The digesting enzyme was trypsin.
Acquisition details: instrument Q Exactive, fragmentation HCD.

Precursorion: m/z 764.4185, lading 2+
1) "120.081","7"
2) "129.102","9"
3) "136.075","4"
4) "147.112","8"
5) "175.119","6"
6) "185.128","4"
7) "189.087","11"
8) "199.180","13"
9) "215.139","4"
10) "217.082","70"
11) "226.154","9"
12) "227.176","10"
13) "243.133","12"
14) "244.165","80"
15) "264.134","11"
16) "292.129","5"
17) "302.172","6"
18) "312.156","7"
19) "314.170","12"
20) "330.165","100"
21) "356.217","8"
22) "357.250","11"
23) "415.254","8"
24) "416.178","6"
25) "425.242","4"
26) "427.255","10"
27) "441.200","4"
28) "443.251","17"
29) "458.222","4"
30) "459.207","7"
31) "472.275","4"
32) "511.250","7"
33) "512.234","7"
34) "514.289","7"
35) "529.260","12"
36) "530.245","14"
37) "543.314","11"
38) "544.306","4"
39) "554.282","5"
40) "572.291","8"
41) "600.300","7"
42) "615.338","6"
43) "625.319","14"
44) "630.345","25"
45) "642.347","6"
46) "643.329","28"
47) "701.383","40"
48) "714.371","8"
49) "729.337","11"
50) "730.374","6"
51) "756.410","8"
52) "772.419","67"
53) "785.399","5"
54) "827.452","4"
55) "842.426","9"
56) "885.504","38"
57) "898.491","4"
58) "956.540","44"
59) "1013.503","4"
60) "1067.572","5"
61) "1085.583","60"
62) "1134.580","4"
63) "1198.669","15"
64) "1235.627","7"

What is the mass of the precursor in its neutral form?
Result 1526.822 Da; calc: (m/z − 1.00728) × 2.

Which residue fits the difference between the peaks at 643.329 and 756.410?
Spacing 113.081 -> leucine or isoleucine (L/I), residue mass 113.084.

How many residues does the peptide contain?
Number of residues: 15.

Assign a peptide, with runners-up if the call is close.
1) SELIEAIAASADIPK, 0.99

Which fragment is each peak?
147.112 y1 +K, 244.165 y2 +P, 357.250 y3 +I, 472.275 y4 +D, 543.314 y5 +A, 630.345 y6 +S, 701.383 y7 +A, 772.419 y8 +A, 885.504 y9 +I, 956.540 y10 +A, 1085.583 y11 +E, 1198.669 y12 +I, 217.082 b2 +SE, 330.165 b3 +L, 443.251 b4 +I, 572.291 b5 +E, 643.329 b6 +A, 756.410 b7 +I, 827.452 b8 +A, 898.491 b9 +A, 129.102 y1-H2O, 226.154 y2-H2O, 1067.572 y11-H2O, 312.156 b3-H2O, 425.242 b4-H2O, 554.282 b5-H2O, 625.319 b6-H2O, 189.087 a2, 302.172 a3, 415.254 a4, 615.338 a6, 185.128 int(AI), 199.180 int(LI-CO), 215.139 int(EL-CO), 227.176 int(LI), 243.133 int(EL), 314.170 int(IEA), 356.217 int(ELI), 427.255 int(LIEA)

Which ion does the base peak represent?
m/z: 330.165 | Ion: b3 | Description: the first 3 residues (SEL), charge 1+

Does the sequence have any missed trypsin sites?
Missed cleavages: none.

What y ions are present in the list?
y1, y2, y3, y4, y5, y6, y7, y8, y9, y10, y11 and y12.